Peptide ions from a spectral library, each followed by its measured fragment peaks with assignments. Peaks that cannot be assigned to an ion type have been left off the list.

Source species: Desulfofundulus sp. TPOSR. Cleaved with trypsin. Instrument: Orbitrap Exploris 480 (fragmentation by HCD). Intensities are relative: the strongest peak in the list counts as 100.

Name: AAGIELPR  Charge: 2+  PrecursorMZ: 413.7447
102.055	8	imm. E
115.087	46	a2
143.082	41	b2
175.120	14	y1
200.104	16	b3
255.146	9	y2-NH3
272.174	14	y2
314.199	5	y5²⁺
385.260	29	y3
496.297	5	y4-H2O
514.301	95	y4
627.383	14	y5
684.408	100	y6
755.447	12	y7
Assignment confidence: very strong